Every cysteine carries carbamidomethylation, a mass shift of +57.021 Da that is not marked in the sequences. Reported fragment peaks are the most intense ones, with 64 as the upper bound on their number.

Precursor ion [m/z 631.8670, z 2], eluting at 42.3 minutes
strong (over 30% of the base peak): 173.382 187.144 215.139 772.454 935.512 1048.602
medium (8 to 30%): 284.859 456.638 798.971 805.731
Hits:
  TILYNWLIAR [good]
Modifications: none | Calculated mass: 1261.7183 Da | Error: +0.9 ppm | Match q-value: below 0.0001 | Source protein: Glutamate--tRNA ligase (gltX, A0A0D8FW12) | Residues: 26-35 | Taxon: Ferrimicrobium acidiphilum
Fragment assignments:
772.454 → y6
935.512 → y7
1048.602 → y8
215.139 → b2
187.144 → a2

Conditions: Sample organism: Ferrimicrobium acidiphilum DSM 19497. Experimental condition: strain: DSM 19497; material: cells. The protein sample was treated with trypsin for digestion. The fragmentation method was HCD, and the measurements were made on Orbitrap Fusion.